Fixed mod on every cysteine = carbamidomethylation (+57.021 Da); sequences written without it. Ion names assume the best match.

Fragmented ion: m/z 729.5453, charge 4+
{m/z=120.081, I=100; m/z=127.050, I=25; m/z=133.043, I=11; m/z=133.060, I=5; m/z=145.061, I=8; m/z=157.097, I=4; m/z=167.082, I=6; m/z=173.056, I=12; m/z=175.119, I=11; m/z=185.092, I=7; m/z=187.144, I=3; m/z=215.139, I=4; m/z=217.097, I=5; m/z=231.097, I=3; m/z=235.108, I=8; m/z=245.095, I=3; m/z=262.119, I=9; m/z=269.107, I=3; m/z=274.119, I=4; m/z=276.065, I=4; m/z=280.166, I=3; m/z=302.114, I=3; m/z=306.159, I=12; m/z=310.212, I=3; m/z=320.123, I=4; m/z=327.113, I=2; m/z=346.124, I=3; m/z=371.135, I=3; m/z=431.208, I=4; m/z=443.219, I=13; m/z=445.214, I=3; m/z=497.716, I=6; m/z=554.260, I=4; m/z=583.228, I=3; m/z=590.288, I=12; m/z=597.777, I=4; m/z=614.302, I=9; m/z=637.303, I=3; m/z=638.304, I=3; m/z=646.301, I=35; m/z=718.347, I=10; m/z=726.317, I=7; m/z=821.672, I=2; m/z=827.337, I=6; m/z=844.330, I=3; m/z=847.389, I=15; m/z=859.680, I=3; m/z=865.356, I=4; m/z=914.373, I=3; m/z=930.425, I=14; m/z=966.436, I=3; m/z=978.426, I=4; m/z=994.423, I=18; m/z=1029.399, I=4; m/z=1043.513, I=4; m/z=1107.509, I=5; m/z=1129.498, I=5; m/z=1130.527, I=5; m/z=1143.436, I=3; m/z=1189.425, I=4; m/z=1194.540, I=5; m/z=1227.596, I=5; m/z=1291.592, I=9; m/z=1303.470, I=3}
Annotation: 120.081 = immonium F; 133.043 = immonium C(cam); 145.061 = a2; 157.097 = int(PS-CO); 167.082 = int(PS-H2O); 173.056 = b2; 175.119 = y1; 185.092 = int(PS); 231.097 = int(ET); 269.107 = int(MH); 276.065 = int(DC); 302.114 = b3-H2O; 306.159 = y2; 320.123 = b3; 346.124 = int(TED); 431.208 = y10^3; 443.219 = y3; 445.214 = int(PSIM[+15.9949]); 497.716 = y7^2; 554.260 = y8^2; 590.288 = y4; 597.777 = y9^2; 614.302 = y10-CH4SO^2; 646.301 = y10^2; 718.347 = y5; 726.317 = y11^2; 827.337 = y20^3; 847.389 = y6; 930.425 = y7-CH4SO; 994.423 = y7; 1043.513 = y8-CH4SO; 1107.509 = y8; 1194.540 = y9; 1227.596 = y10-CH4SO; 1291.592 = y10
Peptide: GDFN[+0.9840]GQMHETTEDCPSIM[+15.9949]EQFHMR via the M+1 peak
Estimated probability: 0.85
Lower-ranked matches: GDFNGQ[+0.9840]MHETTEDCPSIM[+15.9949]EQFHMR via the M+1 peak [0.05]
Modifications: deamidation on N4 and oxidation on M18
Molecular formula: C119H176N34O44S4
Calculated mass: 2913.1463 Da
Explained intensity: 74%
Bonds covered: 14 of 23
Source protein: Gamma-crystallin S (CRYGS, P06504)
Position in protein: 102-125

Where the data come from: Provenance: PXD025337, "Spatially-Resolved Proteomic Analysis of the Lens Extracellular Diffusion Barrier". In terms of species, the sample is from Bos taurus. The proteins were cleaved with trypsin. Fragmentation was carried out by HCD, with Q Exactive Plus as the instrument.